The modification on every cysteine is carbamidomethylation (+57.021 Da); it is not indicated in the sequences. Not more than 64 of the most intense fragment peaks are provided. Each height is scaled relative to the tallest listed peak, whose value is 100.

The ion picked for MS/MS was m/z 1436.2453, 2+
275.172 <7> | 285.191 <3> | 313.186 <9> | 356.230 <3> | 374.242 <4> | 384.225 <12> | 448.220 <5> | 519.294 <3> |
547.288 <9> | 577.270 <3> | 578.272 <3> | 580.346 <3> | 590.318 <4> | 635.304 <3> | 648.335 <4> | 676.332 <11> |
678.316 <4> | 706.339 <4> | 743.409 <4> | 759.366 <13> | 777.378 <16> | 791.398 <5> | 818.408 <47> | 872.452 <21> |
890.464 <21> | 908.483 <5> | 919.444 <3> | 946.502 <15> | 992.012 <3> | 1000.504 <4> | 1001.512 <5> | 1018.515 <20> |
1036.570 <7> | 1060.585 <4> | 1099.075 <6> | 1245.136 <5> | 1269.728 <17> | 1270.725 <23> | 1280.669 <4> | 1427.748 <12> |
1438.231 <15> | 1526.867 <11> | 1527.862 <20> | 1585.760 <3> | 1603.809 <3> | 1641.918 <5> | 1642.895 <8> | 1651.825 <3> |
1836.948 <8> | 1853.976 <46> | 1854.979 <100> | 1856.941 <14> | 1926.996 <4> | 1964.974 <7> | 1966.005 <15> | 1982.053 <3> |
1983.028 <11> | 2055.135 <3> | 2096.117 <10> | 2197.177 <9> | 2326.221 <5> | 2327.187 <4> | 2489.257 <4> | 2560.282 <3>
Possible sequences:
  AAAVAYETLQPDDGSLPLLKPMSEVAGK (prob. 99%)
Modified residues: none; Elemental formula: C127H207N31O42S; Error: +0.9 ppm; Matched intensity: 68%; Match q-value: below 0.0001; Precursor neutral mass: 2870.476 Da; Stretches of unproven order: A1-V4, P11-D13, G14-L16, P17-L19, P21-M22, S23-E24, A26-K28
Fragment assignments:
275.172	y3+
285.191	a4+
313.186	b4+
356.230	y4-H2O+
374.242	y4+
384.225	b5+
519.294	a6+
547.288	b6+
590.318	y6+
648.335	a7+
676.332	b7+
759.366	b8-H2O+
777.378	b8+
818.408	y8+
872.452	b9-H2O+
890.464	b9+
946.502	y9+
1000.504	b10-H2O+
1001.512	b10-H2O+ M+1
1018.515	b10+
1269.728	y12+
1270.725	y12+ M+1
1427.748	prec-NH3++
1526.867	y15+
1585.760	b16-NH3+
1836.948	y18-NH3+
1853.976	y18+
1854.979	y18+ M+1
1982.053	y19+

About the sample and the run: Origin (species): Myxococcus xanthus. Conditions of this sample: material: cells; treatment: biotin 100 µM and cephalexin 35 µg/ml; time: 4 h; medium: 1% CTT liquid medium; extract: streptavidin enrichment of biotinylated proteins, on-bead tryptic digest. Enzymatic digestion was performed using trypsin. The measurements used Orbitrap Exploris 480 as the mass spectrometer and HCD for fragmentation.